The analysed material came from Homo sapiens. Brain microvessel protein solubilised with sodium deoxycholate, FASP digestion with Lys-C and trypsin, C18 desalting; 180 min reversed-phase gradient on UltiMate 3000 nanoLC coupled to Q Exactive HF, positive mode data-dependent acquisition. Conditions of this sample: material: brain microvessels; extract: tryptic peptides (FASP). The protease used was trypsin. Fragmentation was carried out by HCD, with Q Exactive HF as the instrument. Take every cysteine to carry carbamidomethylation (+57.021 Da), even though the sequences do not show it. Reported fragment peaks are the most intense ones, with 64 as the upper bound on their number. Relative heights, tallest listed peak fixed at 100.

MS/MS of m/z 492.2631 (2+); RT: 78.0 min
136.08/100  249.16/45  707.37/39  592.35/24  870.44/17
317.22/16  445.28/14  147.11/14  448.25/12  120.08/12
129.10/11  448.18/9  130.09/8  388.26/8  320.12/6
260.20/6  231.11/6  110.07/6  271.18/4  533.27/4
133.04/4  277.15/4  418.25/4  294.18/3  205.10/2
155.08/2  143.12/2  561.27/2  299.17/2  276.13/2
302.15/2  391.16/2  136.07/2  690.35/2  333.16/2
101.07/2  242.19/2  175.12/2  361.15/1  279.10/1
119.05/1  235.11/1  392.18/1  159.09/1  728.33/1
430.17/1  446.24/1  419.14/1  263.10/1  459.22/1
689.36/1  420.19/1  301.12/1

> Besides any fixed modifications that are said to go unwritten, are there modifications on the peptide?
No reportable modification.

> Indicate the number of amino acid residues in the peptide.
It has 9 residues.

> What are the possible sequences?
1. LYDFGAGLK, probability 99%

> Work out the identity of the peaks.
y1 at 147.11; y2 at 260.20; y3 at 317.22; y4 at 388.26; y5 at 445.28; y6 at 592.35; y7 at 707.37; y8 at 870.44; b2 at 277.15; b3 at 392.18; y1-H2O at 129.10; y1-NH3 at 130.09; y2-H2O at 242.19; y7-H2O at 689.36; y7-NH3 at 690.35; a2 at 249.16; int(FG) at 205.10; int(DF-CO) at 235.11; int(DF) at 263.10; int(FGA) at 276.13; int(YD) at 279.10; int(GAGL) at 299.17; int(DFG) at 320.12; int(FGAG) at 333.16; int(DFGA) at 391.16; imm. F at 120.08; imm. Y at 136.08

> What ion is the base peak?
The peak at m/z 136.08 is assigned to imm. Y, which represents the immonium ion of tyrosine.

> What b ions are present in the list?
b2 and b3.

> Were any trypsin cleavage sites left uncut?
Missed sites: 0.